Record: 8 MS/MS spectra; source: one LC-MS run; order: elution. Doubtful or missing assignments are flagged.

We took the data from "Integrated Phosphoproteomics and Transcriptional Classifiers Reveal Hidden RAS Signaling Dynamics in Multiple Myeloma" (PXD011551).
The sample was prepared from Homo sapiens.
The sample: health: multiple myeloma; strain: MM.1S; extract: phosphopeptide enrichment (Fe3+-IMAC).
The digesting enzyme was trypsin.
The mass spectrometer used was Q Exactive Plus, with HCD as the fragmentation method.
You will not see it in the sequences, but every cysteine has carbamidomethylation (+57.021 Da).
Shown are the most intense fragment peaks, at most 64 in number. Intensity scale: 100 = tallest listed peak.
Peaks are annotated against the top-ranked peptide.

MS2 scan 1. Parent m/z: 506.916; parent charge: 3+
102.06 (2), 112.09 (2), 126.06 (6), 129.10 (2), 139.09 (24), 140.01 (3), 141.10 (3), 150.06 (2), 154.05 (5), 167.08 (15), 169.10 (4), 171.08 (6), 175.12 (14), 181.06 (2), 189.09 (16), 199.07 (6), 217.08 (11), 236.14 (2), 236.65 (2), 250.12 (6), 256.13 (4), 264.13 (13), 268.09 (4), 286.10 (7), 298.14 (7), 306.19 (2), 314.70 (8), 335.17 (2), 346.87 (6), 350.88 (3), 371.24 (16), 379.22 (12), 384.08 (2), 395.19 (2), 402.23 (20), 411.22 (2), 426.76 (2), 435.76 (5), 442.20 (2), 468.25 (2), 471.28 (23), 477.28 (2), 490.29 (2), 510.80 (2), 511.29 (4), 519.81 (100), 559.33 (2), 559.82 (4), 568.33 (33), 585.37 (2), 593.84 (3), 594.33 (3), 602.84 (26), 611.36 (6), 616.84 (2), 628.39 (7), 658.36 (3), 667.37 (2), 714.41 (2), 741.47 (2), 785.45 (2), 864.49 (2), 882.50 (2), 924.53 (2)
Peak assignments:
| m/z | ion |
|---|---|
| 175.12 | y1 |
| 628.39 | y5 |
| 314.70 | y5++ |
| 741.47 | y6 |
| 371.24 | y6++ |
| 435.76 | y7++ |
| 471.28 | y8++ |
| 519.81 | y9++ |
| 568.33 | y10++ |
| 379.22 | y10+++ |
| 217.08 | b2 |
| 384.08 | b3 |
| 611.36 | y5-NH3 |
| 306.19 | y5-NH3++ |
| 426.76 | y7-H2O++ |
| 924.53 | y8-NH3 |
| 510.80 | y9-H2O++ |
| 511.29 | y9-NH3++ |
| 559.33 | y10-H2O++ |
| 559.82 | y10-NH3++ |
| 602.84 | y11-H3PO4++ |
| 667.37 | y12-H3PO4++ |
| 199.07 | b2-H2O |
| 286.10 | b3-H3PO4 |
| 189.09 | a2 |
| 141.10 | internal-PA-CO |
| 169.10 | internal-PA |
| 298.14 | internal-PAE |
| 395.19 | internal-PPAE |
| 411.22 | internal-PAEL |
| 102.06 | E immonium |
| 112.09 | R-NH3 immonium |
Ranking:
  SES[Phospho]PPAELPSLRR	99%
Modified residues: phosphorylation on S3
Source protein: E3 ubiquitin-protein ligase TRIP12 (TRIP12, Q14669)

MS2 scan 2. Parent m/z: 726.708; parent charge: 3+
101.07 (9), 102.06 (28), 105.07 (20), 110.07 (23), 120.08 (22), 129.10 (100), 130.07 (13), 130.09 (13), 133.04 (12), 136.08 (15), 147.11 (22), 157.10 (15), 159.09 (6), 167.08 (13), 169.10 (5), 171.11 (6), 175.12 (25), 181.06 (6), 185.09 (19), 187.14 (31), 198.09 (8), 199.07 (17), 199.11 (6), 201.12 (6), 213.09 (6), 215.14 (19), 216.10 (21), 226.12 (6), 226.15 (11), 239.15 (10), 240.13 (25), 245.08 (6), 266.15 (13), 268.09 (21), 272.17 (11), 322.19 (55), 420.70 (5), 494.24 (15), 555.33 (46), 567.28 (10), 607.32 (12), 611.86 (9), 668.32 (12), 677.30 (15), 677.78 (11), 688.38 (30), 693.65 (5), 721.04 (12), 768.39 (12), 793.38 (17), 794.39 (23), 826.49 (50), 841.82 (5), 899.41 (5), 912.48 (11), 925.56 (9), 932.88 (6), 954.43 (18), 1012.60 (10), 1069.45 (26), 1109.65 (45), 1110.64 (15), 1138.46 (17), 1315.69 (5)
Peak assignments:
| m/z | ion |
|---|---|
| 147.11 | y1 |
| 826.49 | y8 |
| 925.56 | y9 |
| 1012.60 | y10 |
| 1109.65 | y11 |
| 555.33 | y11++ |
| 611.86 | y12++ |
| 129.10 | y1-H2O |
| 130.09 | y1-NH3 |
| 239.15 | b2-H2O |
| 240.13 | b2-NH3 |
| 120.08 | b2-H2O++ |
| 101.07 | a1 |
| 721.04 | prec-NH3+++ |
| 133.04 | C(cam) immonium |
Ranking:
  QKS[Phospho]ASTLCLPSVGAARPQVK	40%
  QKSAS[Phospho]TLCLPSVGAARPQVK	35%
  QKSAST[Phospho]LCLPSVGAARPQVK	15%

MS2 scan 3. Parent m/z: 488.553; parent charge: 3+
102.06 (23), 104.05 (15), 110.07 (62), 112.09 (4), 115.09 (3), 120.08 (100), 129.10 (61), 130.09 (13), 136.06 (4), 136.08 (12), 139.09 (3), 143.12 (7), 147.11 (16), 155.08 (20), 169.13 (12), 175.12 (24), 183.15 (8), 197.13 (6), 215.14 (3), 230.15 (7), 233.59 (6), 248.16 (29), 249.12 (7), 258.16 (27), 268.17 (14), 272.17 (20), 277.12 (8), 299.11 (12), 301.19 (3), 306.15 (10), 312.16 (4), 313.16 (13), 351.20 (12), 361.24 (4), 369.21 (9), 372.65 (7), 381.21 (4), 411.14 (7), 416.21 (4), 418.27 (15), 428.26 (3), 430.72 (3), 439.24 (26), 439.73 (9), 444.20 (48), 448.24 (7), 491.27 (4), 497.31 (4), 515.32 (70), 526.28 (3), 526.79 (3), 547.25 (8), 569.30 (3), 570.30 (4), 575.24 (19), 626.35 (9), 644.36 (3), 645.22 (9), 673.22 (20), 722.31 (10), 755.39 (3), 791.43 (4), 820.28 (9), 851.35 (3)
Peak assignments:
| m/z | ion |
|---|---|
| 147.11 | y1 |
| 248.16 | y2 |
| 361.24 | y3 |
| 418.27 | y4 |
| 515.32 | y5 |
| 258.16 | y5++ |
| 644.36 | y6 |
| 791.43 | y7 |
| 411.14 | b3 |
| 673.22 | b5 |
| 820.28 | b6 |
| 129.10 | y1-H2O |
| 130.09 | y1-NH3 |
| 230.15 | y2-H2O |
| 497.31 | y5-H2O |
| 626.35 | y6-H2O |
| 313.16 | b3-H3PO4 |
| 444.20 | b4-H3PO4 |
| 575.24 | b5-H3PO4 |
| 722.31 | b6-H3PO4 |
| 851.35 | b7-H3PO4 |
| 645.22 | a5 |
| 155.08 | internal-PG |
| 197.13 | internal-LT-H2O |
| 215.14 | internal-LT |
| 249.12 | internal-FE-CO |
| 268.17 | internal-PGL |
| 277.12 | internal-FE |
| 369.21 | internal-PGLT |
| 102.06 | E immonium |
| 104.05 | M immonium |
| 112.09 | R-NH3 immonium |
| 120.08 | F immonium |
Ranking:
  SRS[Phospho]MMFEPGLTK	50%
  S[Phospho]RSMMFEPGLTK	45%
Source protein: Death-associated protein kinase 1 (DAPK1, P53355)

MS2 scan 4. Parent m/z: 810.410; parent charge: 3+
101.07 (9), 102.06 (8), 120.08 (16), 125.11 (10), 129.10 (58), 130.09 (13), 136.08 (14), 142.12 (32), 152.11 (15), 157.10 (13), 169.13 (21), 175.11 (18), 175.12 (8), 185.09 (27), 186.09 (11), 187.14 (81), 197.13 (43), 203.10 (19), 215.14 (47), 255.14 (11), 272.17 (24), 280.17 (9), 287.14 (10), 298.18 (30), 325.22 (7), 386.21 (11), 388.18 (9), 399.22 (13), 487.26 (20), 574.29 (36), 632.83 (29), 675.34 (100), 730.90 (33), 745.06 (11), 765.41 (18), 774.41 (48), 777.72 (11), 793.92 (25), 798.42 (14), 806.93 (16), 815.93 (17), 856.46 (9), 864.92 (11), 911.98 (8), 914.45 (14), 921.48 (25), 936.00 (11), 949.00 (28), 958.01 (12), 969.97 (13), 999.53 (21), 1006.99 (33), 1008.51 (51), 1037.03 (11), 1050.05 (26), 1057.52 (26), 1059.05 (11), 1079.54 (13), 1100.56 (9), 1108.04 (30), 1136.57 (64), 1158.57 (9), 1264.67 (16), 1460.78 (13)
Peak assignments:
| m/z | ion |
|---|---|
| 175.12 | y1 |
| 272.17 | y2 |
| 386.21 | y3 |
| 487.26 | y4 |
| 574.29 | y5 |
| 675.34 | y6 |
| 774.41 | y7 |
| 921.48 | y8 |
| 1008.51 | y9 |
| 1079.54 | y10 |
| 1136.57 | y11 |
| 1264.67 | y12 |
| 632.83 | y12++ |
| 1460.78 | y14 |
| 730.90 | y14++ |
| 864.92 | y16++ |
| 914.45 | y17++ |
| 1006.99 | y19++ |
| 1057.52 | y20++ |
| 1108.04 | y21++ |
| 1158.57 | y22++ |
| 215.14 | b2 |
| 255.14 | y2-NH3 |
| 765.41 | y15-H3PO4++ |
| 815.93 | y16-H3PO4++ |
| 969.97 | y18-NH3++ |
| 958.01 | y19-H3PO4++ |
| 1059.05 | y21-H3PO4++ |
| 197.13 | b2-H2O |
| 298.18 | b3-H2O |
| 399.22 | b4-H2O |
| 187.14 | a2 |
| 175.11 | internal-TT-CO |
| 185.09 | internal-TT-H2O |
| 186.09 | internal-GQ |
| 203.10 | internal-TT |
| 287.14 | internal-TGQ |
| 325.22 | internal-PVK |
| 388.18 | internal-TTGQ |
| 101.07 | Q immonium |
| 120.08 | F immonium |
Ranking:
  LTTTGQVTS[Phospho]PVKGASFVTSTNPR	98%
Modified residues: phosphorylation on S9
Source protein: DNA ligase 3 (LIG3, P49916)

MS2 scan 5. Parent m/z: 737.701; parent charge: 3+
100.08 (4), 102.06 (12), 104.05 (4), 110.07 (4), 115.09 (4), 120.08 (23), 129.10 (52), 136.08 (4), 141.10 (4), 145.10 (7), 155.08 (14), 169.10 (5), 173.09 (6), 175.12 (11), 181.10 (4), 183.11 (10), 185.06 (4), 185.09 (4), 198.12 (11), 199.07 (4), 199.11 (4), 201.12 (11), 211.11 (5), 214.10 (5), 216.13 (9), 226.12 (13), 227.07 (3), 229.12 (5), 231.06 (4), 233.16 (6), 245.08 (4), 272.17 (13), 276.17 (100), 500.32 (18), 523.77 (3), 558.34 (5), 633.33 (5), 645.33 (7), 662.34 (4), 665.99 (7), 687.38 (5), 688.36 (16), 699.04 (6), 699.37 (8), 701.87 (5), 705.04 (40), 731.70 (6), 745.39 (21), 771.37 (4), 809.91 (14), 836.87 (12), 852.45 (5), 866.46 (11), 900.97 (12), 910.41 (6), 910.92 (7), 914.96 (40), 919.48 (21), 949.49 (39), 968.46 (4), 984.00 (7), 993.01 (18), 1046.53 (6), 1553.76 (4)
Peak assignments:
| m/z | ion |
|---|---|
| 175.12 | y1 |
| 276.17 | y2 |
| 1046.53 | y10 |
| 523.77 | y10++ |
| 645.33 | y12++ |
| 701.87 | y13++ |
| 745.39 | y14++ |
| 809.91 | y15++ |
| 866.46 | y16++ |
| 665.99 | y18+++ |
| 216.13 | b2 |
| 968.46 | b18++ |
| 900.97 | y17-H3PO4++ |
| 993.01 | y19-H3PO4++ |
| 198.12 | b2-H2O |
| 199.11 | b2-NH3 |
| 919.48 | b18-H3PO4++ |
| 705.04 | prec-H3PO4+++ |
| 731.70 | prec-H2O+++ |
| 183.11 | internal-SL-H2O |
| 185.09 | internal-SP |
| 201.12 | internal-SL |
| 102.06 | E immonium |
| 120.08 | F immonium |
Ranking:
  KSPS[Phospho]LESLSRPPSLGFGDTR	99%
Modified residues: phosphorylation on S4
Source protein: Cytospin-B (SPECC1, Q5M775)

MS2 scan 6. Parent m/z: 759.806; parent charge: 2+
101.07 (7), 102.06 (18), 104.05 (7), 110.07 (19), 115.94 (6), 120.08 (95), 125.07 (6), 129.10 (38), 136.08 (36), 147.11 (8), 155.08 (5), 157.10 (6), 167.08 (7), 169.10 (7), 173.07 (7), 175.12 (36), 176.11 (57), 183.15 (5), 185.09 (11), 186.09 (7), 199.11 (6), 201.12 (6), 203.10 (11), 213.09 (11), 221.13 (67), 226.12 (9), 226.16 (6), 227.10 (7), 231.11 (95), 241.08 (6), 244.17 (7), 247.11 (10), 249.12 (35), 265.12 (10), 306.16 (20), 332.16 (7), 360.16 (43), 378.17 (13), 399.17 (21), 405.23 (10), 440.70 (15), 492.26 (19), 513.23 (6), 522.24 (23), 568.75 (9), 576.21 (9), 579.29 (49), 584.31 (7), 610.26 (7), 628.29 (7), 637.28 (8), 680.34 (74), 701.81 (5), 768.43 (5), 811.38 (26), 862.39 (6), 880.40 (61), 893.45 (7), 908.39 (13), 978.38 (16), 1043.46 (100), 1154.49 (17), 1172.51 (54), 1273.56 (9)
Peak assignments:
| m/z | ion |
|---|---|
| 175.12 | y1 |
| 306.16 | y2 |
| 405.23 | y3 |
| 492.26 | y4 |
| 579.29 | y5 |
| 680.34 | y6 |
| 811.38 | y7 |
| 978.38 | y8 |
| 249.12 | b2 |
| 378.17 | b3 |
| 332.16 | y6-NH3++ |
| 880.40 | y8-H3PO4 |
| 440.70 | y8-H3PO4++ |
| 1043.46 | y9-H3PO4 |
| 522.24 | y9-H3PO4++ |
| 1172.51 | y10-H3PO4 |
| 1273.56 | y11-H3PO4 |
| 637.28 | y11-H3PO4++ |
| 231.11 | b2-H2O |
| 360.16 | b3-H2O |
| 610.26 | b5-H3PO4 |
| 221.13 | a2 |
| 102.06 | E immonium |
| 104.05 | M immonium |
| 120.08 | F immonium |
| 136.08 | Y immonium |
Ranking:
  FTEYS[Phospho]MTSSVMR	99%
Modified residues: phosphorylation on S5
Source protein: Protein LTV1 homolog (LTV1, Q96GA3)

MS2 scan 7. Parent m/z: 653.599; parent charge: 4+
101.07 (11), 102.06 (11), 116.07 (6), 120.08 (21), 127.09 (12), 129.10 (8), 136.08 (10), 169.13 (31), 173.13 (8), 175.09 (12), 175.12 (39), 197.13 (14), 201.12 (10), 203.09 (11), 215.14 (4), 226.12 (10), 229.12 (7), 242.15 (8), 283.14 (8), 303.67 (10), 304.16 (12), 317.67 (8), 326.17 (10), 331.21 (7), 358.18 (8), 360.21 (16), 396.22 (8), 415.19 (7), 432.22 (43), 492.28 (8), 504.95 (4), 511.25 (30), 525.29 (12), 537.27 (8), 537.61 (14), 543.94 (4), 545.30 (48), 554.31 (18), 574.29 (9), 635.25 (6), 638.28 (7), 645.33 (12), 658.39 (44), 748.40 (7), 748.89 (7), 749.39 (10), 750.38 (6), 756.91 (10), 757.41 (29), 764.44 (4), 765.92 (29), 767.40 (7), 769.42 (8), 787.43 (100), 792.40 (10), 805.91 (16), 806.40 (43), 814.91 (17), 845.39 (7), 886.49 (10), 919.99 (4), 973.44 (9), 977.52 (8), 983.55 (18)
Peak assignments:
| m/z | ion |
|---|---|
| 175.12 | y1 |
| 304.16 | y2 |
| 432.22 | y3 |
| 545.30 | y4 |
| 658.39 | y5 |
| 787.43 | y6 |
| 886.49 | y7 |
| 983.55 | y8 |
| 492.28 | y8++ |
| 814.91 | b14++ |
| 415.19 | y3-NH3 |
| 769.42 | y6-H2O |
| 554.31 | b5-H3PO4 |
| 635.25 | b5-NH3 |
| 764.44 | b7-H3PO4 |
| 845.39 | b7-NH3 |
| 973.44 | b8-NH3 |
| 765.92 | b14-H3PO4++ |
| 805.91 | b14-H2O++ |
| 806.40 | b14-NH3++ |
| 101.07 | a1 |
| 169.13 | internal-PV-CO |
| 197.13 | internal-PV |
| 201.12 | internal-LD-CO |
| 226.12 | internal-PQ |
| 229.12 | internal-LD |
| 242.15 | internal-IQ |
| 283.14 | internal-PQG |
| 396.22 | internal-PQGL |
| 511.25 | internal-PQGLD |
| 102.06 | E immonium |
Ranking:
  QSRIS[Phospho]PIQKPQGLDPVEILQER	80%
  QS[Phospho]RISPIQKPQGLDPVEILQER	20%
Source protein: SWI/SNF-related matrix-associated actin-dependent regulator of chromatin subfamily A member 2 (SMARCA2, P51531)

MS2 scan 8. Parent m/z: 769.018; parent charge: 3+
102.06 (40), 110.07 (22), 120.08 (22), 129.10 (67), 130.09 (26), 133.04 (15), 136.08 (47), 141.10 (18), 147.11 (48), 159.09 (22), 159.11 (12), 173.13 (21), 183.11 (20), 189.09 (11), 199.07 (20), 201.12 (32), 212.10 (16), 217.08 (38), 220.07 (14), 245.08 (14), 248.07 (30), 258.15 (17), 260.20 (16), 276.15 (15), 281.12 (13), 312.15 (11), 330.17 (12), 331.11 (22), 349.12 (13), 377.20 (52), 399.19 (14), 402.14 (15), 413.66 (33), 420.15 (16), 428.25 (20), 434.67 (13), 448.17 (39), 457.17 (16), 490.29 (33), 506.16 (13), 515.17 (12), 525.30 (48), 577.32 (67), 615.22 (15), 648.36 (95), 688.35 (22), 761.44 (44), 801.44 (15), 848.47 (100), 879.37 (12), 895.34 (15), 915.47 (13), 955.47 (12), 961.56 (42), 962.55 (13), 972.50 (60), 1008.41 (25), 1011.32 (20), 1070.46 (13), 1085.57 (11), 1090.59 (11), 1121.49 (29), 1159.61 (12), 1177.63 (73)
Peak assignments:
| m/z | ion |
|---|---|
| 147.11 | y1 |
| 276.15 | y2 |
| 377.20 | y3 |
| 490.29 | y4 |
| 577.32 | y5 |
| 648.36 | y6 |
| 761.44 | y7 |
| 848.47 | y8 |
| 961.56 | y9 |
| 1177.63 | y11 |
| 248.07 | b2 |
| 349.12 | b3 |
| 420.15 | b4 |
| 129.10 | y1-H2O |
| 130.09 | y1-NH3 |
| 258.15 | y2-H2O |
| 1159.61 | y11-H2O |
| 331.11 | b3-H2O |
| 402.14 | b4-H2O |
| 1011.32 | b10-H2O |
| 133.04 | a1 |
| 220.07 | a2 |
| 173.13 | internal-LS-CO |
| 183.11 | internal-LS-H2O |
| 189.09 | internal-ST |
| 199.07 | internal-SE-H2O |
| 201.12 | internal-LS |
| 212.10 | internal-PN |
| 217.08 | internal-SE |
| 312.15 | internal-SEL-H2O |
| 330.17 | internal-SEL |
| 102.06 | E immonium |
Ranking:
  CSTAGSS[Phospho]PNSVSELSLASLTEK	80%
  CSTAGS[Phospho]SPNSVSELSLASLTEK	15%
Source protein: Cytospin-B (SPECC1, Q5M775)